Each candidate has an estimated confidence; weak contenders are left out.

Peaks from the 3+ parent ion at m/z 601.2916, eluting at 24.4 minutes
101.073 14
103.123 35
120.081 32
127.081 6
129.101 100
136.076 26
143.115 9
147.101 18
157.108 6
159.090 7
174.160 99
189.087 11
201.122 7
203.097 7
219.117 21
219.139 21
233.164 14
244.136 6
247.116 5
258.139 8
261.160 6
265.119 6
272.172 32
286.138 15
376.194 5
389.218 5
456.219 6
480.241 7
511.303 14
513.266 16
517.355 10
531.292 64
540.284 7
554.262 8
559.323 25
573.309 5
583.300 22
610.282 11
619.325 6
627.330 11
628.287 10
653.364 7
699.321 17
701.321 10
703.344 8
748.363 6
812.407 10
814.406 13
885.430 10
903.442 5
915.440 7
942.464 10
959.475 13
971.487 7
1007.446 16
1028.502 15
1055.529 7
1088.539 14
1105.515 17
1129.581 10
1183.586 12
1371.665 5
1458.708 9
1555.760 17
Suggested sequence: M(ox)VPSGASTGIHEALEMR, 70%
Fragment matches:
101.073 14 ?
103.123 35 ?
120.081 32 ?
127.081 6 ?
129.101 100 ?
136.076 26 ?
143.115 9 ?
147.101 18 ?
157.108 6 y1-H2O
159.090 7 ?
174.160 99 ?
189.087 11 ?
201.122 7 ?
203.097 7 ?
219.117 21 a2
219.139 21 ?
233.164 14 ?
244.136 6 ?
247.116 5 b2
258.139 8 ?
261.160 6 ?
265.119 6 ?
272.172 32 ?
286.138 15 ?
376.194 5 ?
389.218 5 ?
456.219 6 ?
480.241 7 ?
511.303 14 ?
513.266 16 ?
517.355 10 ?
531.292 64 ?
540.284 7 ?
554.262 8 ?
559.323 25 ?
573.309 5 ?
583.300 22 ?
610.282 11 ?
619.325 6 y5
627.330 11 ?
628.287 10 b7-H2O
653.364 7 ?
699.321 17 ?
701.321 10 ?
703.344 8 ?
748.363 6 y6
812.407 10 ?
814.406 13 ?
885.430 10 y7
903.442 5 ?
915.440 7 ?
942.464 10 ?
959.475 13 ?
971.487 7 ?
1007.446 16 ?
1028.502 15 ?
1055.529 7 y9
1088.539 14 ?
1105.515 17 ?
1129.581 10 ?
1183.586 12 ?
1371.665 5 y13
1458.708 9 y14
1555.760 17 y15

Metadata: Digestion enzyme: trypsin.